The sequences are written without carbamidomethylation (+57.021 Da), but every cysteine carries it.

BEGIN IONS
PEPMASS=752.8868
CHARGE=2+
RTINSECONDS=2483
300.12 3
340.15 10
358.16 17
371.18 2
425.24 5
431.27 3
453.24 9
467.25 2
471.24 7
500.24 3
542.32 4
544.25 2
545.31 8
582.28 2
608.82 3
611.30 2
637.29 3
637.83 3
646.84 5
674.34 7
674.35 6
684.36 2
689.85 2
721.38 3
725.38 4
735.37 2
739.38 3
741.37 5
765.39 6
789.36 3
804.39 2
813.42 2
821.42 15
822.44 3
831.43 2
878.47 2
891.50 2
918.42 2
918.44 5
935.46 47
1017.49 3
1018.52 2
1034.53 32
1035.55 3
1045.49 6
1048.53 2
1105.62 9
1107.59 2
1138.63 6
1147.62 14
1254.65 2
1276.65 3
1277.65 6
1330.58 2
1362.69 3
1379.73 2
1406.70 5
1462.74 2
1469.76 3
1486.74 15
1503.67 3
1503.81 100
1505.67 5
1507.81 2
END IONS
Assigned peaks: 431.27 y4, 545.31 y5, 674.34 y6, 821.42 y7, 935.46 y8, 1034.53 y9, 1147.62 y10, 1276.65 y11, 358.16 b3, 471.24 b4, 684.36 b6, 831.43 b7, 804.39 y7-NH3, 918.44 y8-NH3, 1017.49 y9-NH3, 340.15 b3-H2O, 453.24 b4-H2O, 813.42 b7-H2O
Proposed sequence: EVEIVNFENGNIK 99%
Error: +1.4 ppm
Intensity explained: 42%
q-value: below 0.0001
From protein: Single-stranded DNA-binding protein (ssb, A0A3M7TI54)
Residues: 16-28
Protein's organism: Chryseobacterium nematophagum
Neutral mass: 1503.759 Da

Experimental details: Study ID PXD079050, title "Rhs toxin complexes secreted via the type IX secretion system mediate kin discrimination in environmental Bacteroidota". The biological source of the sample is Chryseobacterium nematophagum. The study asks how Rhs toxin complexes (RtnA, RtnB, RtnC) of Chryseobacterium nematophagum are secreted and whether secretion depends on the type IX secretion system. Culture supernatant proteins (secretomes) from wild type and a T9SS mutant were compared by label-free proteomics, three replicates each. Sample conditions: material: culture supernatant (secreted proteins); time: overnight culture; extract: TCA precipitation. Proteins were subjected to digestion with trypsin. The experiment used timsTOF HT as its mass spectrometer.